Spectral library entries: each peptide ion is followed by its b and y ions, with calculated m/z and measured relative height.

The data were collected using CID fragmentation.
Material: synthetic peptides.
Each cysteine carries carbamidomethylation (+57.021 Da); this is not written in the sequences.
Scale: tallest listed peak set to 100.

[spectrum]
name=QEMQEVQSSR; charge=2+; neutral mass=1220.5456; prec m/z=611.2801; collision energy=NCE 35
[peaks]
> 258.11;14% = b2
> 262.15;10% = y2
> 349.18;67% = y3
> 389.15;14% = b3
> 417.21;10% = y7++
> 477.24;100% = y4
> 482.73;19% = y8++
> 576.31;52% = y5
> 646.25;5% = b5
> 705.35;43% = y6
> 745.32;14% = b6
> 833.41;19% = y7
> 873.38;5% = b7
> 964.45;24% = y8

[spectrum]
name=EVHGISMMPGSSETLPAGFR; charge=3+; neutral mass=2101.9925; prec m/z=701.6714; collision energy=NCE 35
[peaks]
> 274.15;6% = y5++
> 330.70;2% = y6++
> 379.21;3% = y3
> 443.20;2% = b8++
> 450.25;3% = y4
> 489.26;2% = y9++
> 491.73;1% = b9++
> 520.24;3% = b10++
> 532.77;2% = y10++
> 536.28;3% = b5
> 547.30;100% = y5
> 563.75;7% = b11++
> 607.27;6% = b12++
> 609.81;60% = y12++
> 660.38;15% = y6
> 671.79;29% = b13++
> 675.33;7% = y13++
> 722.32;15% = b14++
> 740.85;2% = y14++
> 754.36;4% = b7
> 761.43;34% = y7
> 778.86;89% = b15++
> 784.37;1% = y15++
> 827.38;1% = b16++
> 862.90;4% = b17++
> 869.42;2% = y17++
> 885.40;36% = b8
> 890.47;9% = y8
> 891.41;4% = b18++
> 964.95;4% = b19++
> 977.51;6% = y9
> 1039.47;2% = b10
> 1121.56;1% = y11
> 1126.50;3% = b11
> 1218.61;2% = y12
> 1556.71;2% = b15

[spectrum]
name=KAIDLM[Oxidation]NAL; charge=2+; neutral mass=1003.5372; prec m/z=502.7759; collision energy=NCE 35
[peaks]
> 203.14;2% = y2
> 313.22;10% = b3
> 317.18;4% = y3
> 401.71;13% = b7++
> 428.25;13% = b4
> 437.23;100% = b8++
> 464.22;9% = y4
> 541.33;11% = b5
> 577.30;3% = y5
> 688.37;8% = b6
> 692.33;9% = y6
> 802.41;9% = b7
> 805.41;1% = y7
> 873.45;29% = b8

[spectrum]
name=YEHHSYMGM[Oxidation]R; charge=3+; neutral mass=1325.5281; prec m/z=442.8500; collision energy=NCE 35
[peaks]
> 175.12;3% = y1
> 255.61;2% = y4++
> 284.12;3% = b4++
> 293.11;20% = b2
> 322.15;2% = y2
> 327.64;6% = b5++
> 337.14;4% = y5++
> 379.18;6% = y3
> 380.66;9% = y6++
> 409.17;25% = b6++
> 430.17;27% = b3
> 449.19;8% = y7++
> 474.69;2% = b7++
> 503.20;4% = b8++
> 510.22;25% = y4
> 517.72;100% = y8++
> 567.23;9% = b4
> 576.72;3% = b9++
> 582.24;15% = y9++
> 654.26;7% = b5
> 673.28;6% = y5
> 760.31;8% = y6
> 897.37;1% = y7

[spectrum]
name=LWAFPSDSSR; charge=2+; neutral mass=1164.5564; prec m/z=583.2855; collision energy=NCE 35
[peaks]
> 300.17;33% = b2
> 324.65;1% = y6++
> 349.18;2% = y3
> 371.21;28% = b3
> 398.19;1% = y7++
> 464.21;3% = y4
> 518.28;33% = b4
> 526.74;6% = y9++
> 551.24;5% = y5
> 615.33;1% = b5
> 648.29;100% = y6
> 702.36;2% = b6
> 795.36;34% = y7
> 817.39;2% = b7
> 866.40;82% = y8

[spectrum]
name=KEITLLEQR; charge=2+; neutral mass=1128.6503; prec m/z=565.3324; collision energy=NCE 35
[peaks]
> 175.12;2% = y1
> 258.14;8% = b2
> 303.18;43% = y2
> 371.23;19% = b3
> 414.25;1% = b7++
> 432.22;23% = y3
> 436.76;2% = y7++
> 472.28;8% = b4
> 501.28;1% = y8++
> 545.30;46% = y4
> 585.36;16% = b5
> 658.39;29% = y5
> 698.44;14% = b6
> 759.44;74% = y6
> 827.49;36% = b7
> 872.52;89% = y7
> 955.55;4% = b8
> 1001.56;100% = y8

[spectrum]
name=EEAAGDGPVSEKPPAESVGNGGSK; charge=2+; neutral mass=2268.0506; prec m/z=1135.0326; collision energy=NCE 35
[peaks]
> 519.25;3% = y6
> 550.27;3% = y12++
> 573.22;2% = b6
> 618.32;1% = y7
> 630.24;1% = b7
> 682.82;1% = b14++
> 705.35;7% = y8
> 722.36;2% = y15++
> 820.42;6% = y17++
> 826.36;4% = b9
> 834.40;4% = y9
> 848.93;98% = y18++
> 905.43;4% = y10
> 906.44;2% = y19++
> 913.39;7% = b10
> 934.95;3% = y20++
> 970.47;14% = y21++
> 1002.49;10% = y11
> 1042.43;6% = b11
> 1070.51;15% = y23++
> 1099.54;100% = y12
> 1170.53;9% = b12
> 1227.63;21% = y13
> 1356.68;4% = y14
> 1435.67;4% = b15
> 1443.71;28% = y15
> 1564.71;3% = b16
> 1639.83;7% = y17
> 1696.85;9% = y18
> 1807.83;1% = b19

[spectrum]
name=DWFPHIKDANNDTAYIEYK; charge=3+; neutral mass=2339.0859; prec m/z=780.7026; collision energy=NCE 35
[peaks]
> 302.11;13% = b2
> 310.18;8% = y2
> 439.22;2% = y3
> 449.18;4% = b3
> 552.30;5% = y4
> 612.79;2% = b10++
> 615.79;1% = y10++
> 669.81;2% = b11++
> 683.29;2% = b5
> 715.37;8% = y5
> 727.33;12% = b12++
> 772.86;7% = y13++
> 786.40;4% = y6
> 796.38;4% = b6
> 813.37;3% = b14++
> 829.41;6% = y14++
> 887.45;14% = y7
> 894.90;4% = b15++
> 897.94;8% = y15++
> 946.46;100% = y16++
> 951.44;4% = b16++
> 1002.48;9% = y8
> 1015.97;13% = b17++
> 1020.00;19% = y17++
> 1039.50;2% = b8
> 1097.50;2% = b18++
> 1110.54;2% = b9
> 1116.52;3% = y9
> 1230.56;2% = y10
> 1301.60;2% = y11
> 1416.63;1% = y12

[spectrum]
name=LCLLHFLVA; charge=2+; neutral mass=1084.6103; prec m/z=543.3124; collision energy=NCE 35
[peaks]
> 189.12;6% = y2
> 274.12;3% = b2
> 387.21;2% = b3
> 392.71;2% = b6++
> 449.28;17% = y4
> 498.79;100% = b8++
> 500.29;3% = b4
> 586.33;2% = y5
> 637.35;4% = b5
> 699.42;2% = y6
> 784.42;3% = b6
> 812.50;6% = y7
> 897.50;29% = b7
> 996.57;3% = b8

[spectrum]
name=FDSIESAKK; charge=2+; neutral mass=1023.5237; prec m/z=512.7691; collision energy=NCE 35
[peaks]
> 147.11;3% = y1
> 217.14;27% = y4++
> 263.10;43% = b2
> 275.21;3% = y2
> 346.24;3% = y3
> 350.13;17% = b3
> 381.72;79% = y7++
> 433.28;30% = y4
> 439.23;27% = y8++
> 463.22;3% = b4
> 562.32;59% = y5
> 592.26;5% = b5
> 675.40;24% = y6
> 679.29;3% = b6
> 750.33;6% = b7
> 762.44;100% = y7
> 877.46;22% = y8
> 878.43;13% = b8

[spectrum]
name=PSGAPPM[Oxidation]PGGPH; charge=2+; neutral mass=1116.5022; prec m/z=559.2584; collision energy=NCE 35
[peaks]
> 185.09;4% = b2
> 242.11;9% = b3
> 253.13;3% = y2
> 310.15;2% = y3
> 313.15;37% = b4
> 354.66;5% = y7++
> 367.17;3% = y4
> 403.19;19% = y8++
> 410.20;9% = b5
> 438.71;5% = y9++
> 464.23;43% = y5
> 467.22;18% = y10++
> 507.26;9% = b6
> 510.73;26% = y11++
> 611.26;3% = y6
> 654.29;15% = b7
> 708.31;19% = y7
> 751.34;5% = b8
> 805.37;100% = y8
> 808.37;1% = b9
> 865.39;4% = b10
> 876.40;5% = y9
> 933.42;14% = y10
> 962.44;9% = b11
> 1020.46;4% = y11

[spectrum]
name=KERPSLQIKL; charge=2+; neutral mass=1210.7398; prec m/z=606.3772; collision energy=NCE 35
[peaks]
> 258.14;1% = b2
> 260.20;8% = y2
> 373.28;3% = y3
> 414.25;6% = b3
> 420.24;7% = b7++
> 476.78;20% = b8++
> 477.81;10% = y8++
> 501.34;2% = y4
> 540.83;100% = b9++
> 542.33;10% = y9++
> 598.33;100% = b5
> 711.41;4% = b6
> 798.51;5% = y7
> 839.47;21% = b7
> 952.56;44% = b8
> 954.61;6% = y8
> 1083.65;3% = y9

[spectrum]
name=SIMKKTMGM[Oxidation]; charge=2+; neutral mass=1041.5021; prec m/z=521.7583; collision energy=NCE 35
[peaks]
> 166.05;20% = y1
> 201.12;20% = b2
> 223.07;10% = y2
> 332.16;2% = b3
> 354.12;5% = y3
> 356.18;2% = y6++
> 421.70;100% = y7++
> 439.24;12% = b8++
> 455.16;7% = y4
> 478.24;7% = y8++
> 583.26;34% = y5
> 588.35;5% = b5
> 689.40;5% = b6
> 711.35;39% = y6
> 820.44;7% = b7
> 842.39;59% = y7
> 877.46;17% = b8

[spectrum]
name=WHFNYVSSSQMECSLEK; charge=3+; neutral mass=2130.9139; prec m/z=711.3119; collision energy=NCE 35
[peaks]
> 276.16;10% = y2
> 324.15;2% = b2
> 374.66;1% = b5++
> 383.18;2% = y6++
> 389.24;7% = y3
> 424.20;11% = b6++
> 448.70;15% = y7++
> 467.71;8% = b7++
> 471.21;3% = b3
> 476.27;21% = y4
> 511.23;4% = b8++
> 512.73;13% = y8++
> 554.75;8% = b9++
> 556.24;15% = y9++
> 585.26;3% = b4
> 599.76;14% = y10++
> 618.78;28% = b10++
> 636.30;43% = y5
> 643.27;28% = y11++
> 684.30;75% = b11++
> 692.81;3% = y12++
> 748.32;43% = b5
> 765.34;89% = y6
> 774.34;2% = y13++
> 828.83;30% = b13++
> 831.36;1% = y14++
> 847.39;40% = b6
> 872.35;13% = b14++
> 896.39;81% = y7
> 904.90;6% = y15++
> 928.89;38% = b15++
> 934.42;20% = b7
> 993.41;100% = b16++
> 1021.45;10% = b8
> 1024.44;24% = y8
> 1108.48;8% = b9
> 1111.48;9% = y9
> 1198.51;4% = y10
> 1236.54;6% = b10
> 1285.54;13% = y11
> 1367.58;1% = b11